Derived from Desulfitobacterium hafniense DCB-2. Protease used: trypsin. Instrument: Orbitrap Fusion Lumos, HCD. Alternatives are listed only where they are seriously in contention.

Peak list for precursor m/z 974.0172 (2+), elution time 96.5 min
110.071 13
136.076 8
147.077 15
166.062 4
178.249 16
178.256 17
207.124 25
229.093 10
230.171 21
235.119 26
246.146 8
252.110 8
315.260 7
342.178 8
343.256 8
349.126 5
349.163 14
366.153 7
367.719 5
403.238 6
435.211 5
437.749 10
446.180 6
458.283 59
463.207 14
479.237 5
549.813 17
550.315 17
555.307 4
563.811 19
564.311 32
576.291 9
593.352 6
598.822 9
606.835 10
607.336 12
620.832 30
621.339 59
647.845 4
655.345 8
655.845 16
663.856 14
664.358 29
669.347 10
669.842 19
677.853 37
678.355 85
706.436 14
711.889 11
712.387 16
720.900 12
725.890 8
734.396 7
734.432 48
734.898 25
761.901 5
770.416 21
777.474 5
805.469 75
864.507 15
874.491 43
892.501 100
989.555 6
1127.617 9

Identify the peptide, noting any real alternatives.
(+229.16)-LDYLASPHNNLAYVQ
How sure: confident, 99%

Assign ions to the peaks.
{"b6": 892.50, "b5": 805.47, "b2": 458.28, "b4": 734.43, "b6-H2O": 874.49, "b10 2+": 677.85, "b9 2+": 620.83, "internal PH": 235.12, "internal PH-CO": 207.12, "tag ion": 230.17, "b8 2+": 563.81, "a6": 864.51, "y1": 147.08, "internal PHNN": 463.21, "internal PHN": 349.16, "a4": 706.44, "H immonium": 110.07, "internal NN": 229.09, "b10-NH3 2+": 669.35, "internal PHNNL": 576.29, "b1": 343.26, "internal NNL": 342.18, "y2": 246.15, "internal HN": 252.11, "Y immonium": 136.08, "b11-NH3 2+": 725.89, "a1": 315.26, "internal HNN": 366.15, "b11 2+": 734.40, "b7": 989.56, "a3": 593.35, "internal HNNL": 479.24, "a5": 777.47}